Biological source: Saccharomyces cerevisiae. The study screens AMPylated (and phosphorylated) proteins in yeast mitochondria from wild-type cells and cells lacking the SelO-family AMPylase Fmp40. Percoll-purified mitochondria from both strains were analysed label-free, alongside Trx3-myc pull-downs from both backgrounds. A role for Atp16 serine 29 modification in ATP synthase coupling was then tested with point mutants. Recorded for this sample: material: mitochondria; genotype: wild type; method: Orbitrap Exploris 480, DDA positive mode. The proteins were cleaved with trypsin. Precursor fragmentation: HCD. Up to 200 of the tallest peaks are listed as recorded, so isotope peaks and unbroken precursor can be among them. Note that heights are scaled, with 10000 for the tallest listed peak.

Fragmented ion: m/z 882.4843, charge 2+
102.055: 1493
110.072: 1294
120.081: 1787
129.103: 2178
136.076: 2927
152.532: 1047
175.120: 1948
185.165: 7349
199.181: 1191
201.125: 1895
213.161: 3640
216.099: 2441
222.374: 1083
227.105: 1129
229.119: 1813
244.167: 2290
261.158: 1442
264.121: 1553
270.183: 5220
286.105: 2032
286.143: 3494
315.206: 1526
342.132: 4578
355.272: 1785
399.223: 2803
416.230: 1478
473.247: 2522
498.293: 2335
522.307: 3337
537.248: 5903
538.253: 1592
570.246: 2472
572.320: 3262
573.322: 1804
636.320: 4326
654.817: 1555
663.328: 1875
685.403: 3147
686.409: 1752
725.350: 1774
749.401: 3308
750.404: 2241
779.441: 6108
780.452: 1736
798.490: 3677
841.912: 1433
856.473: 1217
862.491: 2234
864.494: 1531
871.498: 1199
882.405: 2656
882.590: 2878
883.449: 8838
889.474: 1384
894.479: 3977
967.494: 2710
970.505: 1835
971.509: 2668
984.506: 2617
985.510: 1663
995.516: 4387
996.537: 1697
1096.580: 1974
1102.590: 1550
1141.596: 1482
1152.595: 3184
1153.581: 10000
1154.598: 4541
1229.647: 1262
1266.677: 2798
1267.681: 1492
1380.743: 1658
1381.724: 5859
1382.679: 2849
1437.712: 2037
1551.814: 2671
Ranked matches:
1. VIGIDLGTTN[Deamidated]SAVAYIR, probability 0.99
Modifications: deamidation on N10 | Calculated mass: 1762.9465 Da | Share of listed intensity explained: 37% | From protein: Iron-sulfur cluster biogenesis chaperone, mitochondrial (SSQ1, Q05931) | Position in protein: 30-46 | Measured neutral mass: 1762.954 Da | Residues the ladder does not order: V1-I2, S11-V13, A14-I16
Fragment ions:
136.076,immonium Y
175.120,y1
185.165,a2
213.161,b2
270.183,b3
286.143,internal GID
399.223,internal IGID
498.293,b5
522.307,y4
779.441,y7
894.479,y8
967.494,b10-H2O
995.516,y9
1096.580,y10
1153.581,y11
1266.677,y12
1267.681,y12 iso1
1381.724,y13
1551.814,y15